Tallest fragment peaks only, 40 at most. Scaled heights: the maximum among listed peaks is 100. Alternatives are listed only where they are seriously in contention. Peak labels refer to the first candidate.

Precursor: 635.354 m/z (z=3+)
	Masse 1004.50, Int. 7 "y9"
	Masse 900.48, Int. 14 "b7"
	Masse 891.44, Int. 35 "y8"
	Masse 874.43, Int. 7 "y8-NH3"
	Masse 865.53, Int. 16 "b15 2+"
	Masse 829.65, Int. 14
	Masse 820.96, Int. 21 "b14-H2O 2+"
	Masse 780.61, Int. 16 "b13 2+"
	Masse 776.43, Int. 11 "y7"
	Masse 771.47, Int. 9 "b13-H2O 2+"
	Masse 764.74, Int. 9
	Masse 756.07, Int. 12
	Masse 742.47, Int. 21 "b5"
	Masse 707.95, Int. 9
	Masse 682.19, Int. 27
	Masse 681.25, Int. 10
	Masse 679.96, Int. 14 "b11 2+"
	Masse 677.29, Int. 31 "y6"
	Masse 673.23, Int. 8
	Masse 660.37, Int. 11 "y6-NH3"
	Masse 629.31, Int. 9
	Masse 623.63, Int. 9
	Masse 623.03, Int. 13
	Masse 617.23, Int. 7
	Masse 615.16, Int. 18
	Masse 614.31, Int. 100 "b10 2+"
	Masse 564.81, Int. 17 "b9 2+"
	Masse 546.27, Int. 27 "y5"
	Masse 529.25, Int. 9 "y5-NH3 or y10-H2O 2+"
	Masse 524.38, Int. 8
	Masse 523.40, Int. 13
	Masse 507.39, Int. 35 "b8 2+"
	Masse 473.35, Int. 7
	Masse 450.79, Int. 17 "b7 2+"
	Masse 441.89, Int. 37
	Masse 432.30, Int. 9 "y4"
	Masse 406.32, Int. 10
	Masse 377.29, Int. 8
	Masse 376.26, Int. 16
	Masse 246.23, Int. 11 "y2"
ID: [+229.1629]-IQTGISAIDVMNSVAR
ID confidence: 0.99
Explained intensity: 64%; Bond coverage: 10 of 15; From protein: Vacuolar proton pump subunit B (PAPYR_10012, A0ABQ8U8N5); Species: Paratrimastix pyriformis; Observed mass: 1903.040 Da

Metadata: Organism of origin: Paratrimastix pyriformis. Sample details: material: cells; tmt channels: differential centrifugation subcellular fractions (LOPIT). Peptides were generated by digestion with trypsin. Instrument: Orbitrap Fusion, CID. Fragments were measured at unit resolution, so match them within 0.5 m/z.